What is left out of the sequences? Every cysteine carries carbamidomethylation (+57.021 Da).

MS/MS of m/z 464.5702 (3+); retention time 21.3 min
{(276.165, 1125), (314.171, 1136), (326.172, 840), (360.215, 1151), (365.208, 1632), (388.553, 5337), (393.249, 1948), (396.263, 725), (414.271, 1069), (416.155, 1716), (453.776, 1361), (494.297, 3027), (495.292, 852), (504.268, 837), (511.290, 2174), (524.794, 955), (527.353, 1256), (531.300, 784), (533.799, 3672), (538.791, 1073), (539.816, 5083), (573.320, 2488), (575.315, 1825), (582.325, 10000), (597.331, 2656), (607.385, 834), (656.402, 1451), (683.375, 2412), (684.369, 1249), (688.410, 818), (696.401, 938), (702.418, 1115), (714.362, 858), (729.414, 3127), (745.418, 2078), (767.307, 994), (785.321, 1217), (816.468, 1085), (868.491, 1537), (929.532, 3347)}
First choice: DYHPAGGSLTFVK, strong, 85%; alternatively something unlisted, very weak, 15%
Mods: none | Theoretical neutral mass: 1390.6881 Da | Mass error: +0.5 ppm | Backbone bonds with an ion: 4 of 12 | Taxon: Myxococcus xanthus | Measured neutral mass: 1390.689 Da | Cleavage: one end was not made by the enzyme | Order not fixed by the main ion series: D1-H3, P4-S8, F11-K13
Explained peaks: [(393.249, "y3"), (494.297, "y4"), (607.385, "y5"), (416.155, "b3"), (785.321, "b8"), (767.307, "b8-H2O")]

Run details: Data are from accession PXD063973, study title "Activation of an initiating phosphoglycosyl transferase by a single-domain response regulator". Sample species: Myxococcus xanthus DK 1622. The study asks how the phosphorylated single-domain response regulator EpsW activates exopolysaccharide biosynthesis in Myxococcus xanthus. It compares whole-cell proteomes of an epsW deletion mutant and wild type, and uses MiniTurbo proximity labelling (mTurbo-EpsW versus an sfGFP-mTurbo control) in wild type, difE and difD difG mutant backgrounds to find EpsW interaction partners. Sample details: strain: DK1622 background; material: cells. Proteolysis was carried out with trypsin. Mass spectrometer: Orbitrap Exploris 480. Fragmentation method: HCD.